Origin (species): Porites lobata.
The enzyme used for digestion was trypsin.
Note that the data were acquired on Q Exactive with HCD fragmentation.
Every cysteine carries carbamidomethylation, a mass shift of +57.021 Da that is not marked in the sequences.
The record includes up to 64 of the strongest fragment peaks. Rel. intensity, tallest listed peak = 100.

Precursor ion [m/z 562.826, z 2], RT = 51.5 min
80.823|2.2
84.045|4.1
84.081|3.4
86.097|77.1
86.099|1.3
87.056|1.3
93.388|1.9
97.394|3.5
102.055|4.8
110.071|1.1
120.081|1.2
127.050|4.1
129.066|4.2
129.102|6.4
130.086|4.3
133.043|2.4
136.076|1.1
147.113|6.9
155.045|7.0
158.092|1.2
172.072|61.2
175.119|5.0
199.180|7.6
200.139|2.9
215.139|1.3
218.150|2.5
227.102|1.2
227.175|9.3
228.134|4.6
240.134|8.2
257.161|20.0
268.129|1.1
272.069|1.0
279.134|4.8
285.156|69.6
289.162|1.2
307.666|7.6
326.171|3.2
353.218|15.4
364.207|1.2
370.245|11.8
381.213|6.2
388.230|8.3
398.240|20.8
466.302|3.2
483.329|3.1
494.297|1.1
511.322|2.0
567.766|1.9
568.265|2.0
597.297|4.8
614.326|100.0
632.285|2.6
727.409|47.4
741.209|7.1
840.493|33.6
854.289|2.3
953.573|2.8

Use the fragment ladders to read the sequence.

The precursor's neutral mass is 1123.637 Da, given m/z 562.826 and charge 2+.

Take water plus a proton (19.018) as the start and read the y series from the C-terminus:
y1 175.119: +156.101 = R
y2 289.162: +114.043 = N
y3 388.230: +99.068 = V
y5 614.326: +226.096 = a gap that may be E + P (this step gives no order)
y6 727.409: +113.083 = L/I
y7 840.493: +113.084 = L/I
y8 953.573: +113.080 = L/I
Remaining mass between the last y ion and MH+: 171.07 = a gap that may be G + N (this step gives no order)

b series (read from the N-terminus; start 1.007, a proton):
b2 172.072: +171.065 = a gap that may be G + N (this step gives no order)
b3 285.156: +113.084 = L/I
b4 398.240: +113.084 = L/I
b5 511.322: +113.082 = L/I

Partial sequence: [171.065]LLL[226.096]VNR. Each L may be isoleucine.

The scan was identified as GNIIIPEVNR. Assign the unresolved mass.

- GN: calculated 171.064, observed 171.065
- PE: calculated 226.095, observed 226.096
Total: 1123.635 Da calculated, 1123.637 Da from the precursor.

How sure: 0.99
Fragment assignments:
614.326 → y(5)
86.097 → immonium L/I
285.156 → b(3)
172.072 → b(2)
727.409 → y(6)
840.493 → y(7)
398.240 → b(4)
257.161 → a(3)
370.245 → a(4)
227.175 → internal II
388.230 → y(3)
199.180 → internal II-CO
307.666 → y(5)++
155.045 → b(2)-NH3
381.213 → b(4)-NH3
175.119 → y(1)
597.297 → y(5)-NH3
102.055 → immonium E
228.134 → internal NI
84.045 → immonium E-H2O
326.171 → internal PEV
483.329 → a(5)
200.139 → internal NI-CO
953.573 → y(8)
511.322 → b(5)
87.056 → immonium N
289.162 → y(2)
227.102 → internal PE
364.207 → y(6)++
158.092 → y(1)-NH3
494.297 → b(5)-NH3
268.129 → b(3)-NH3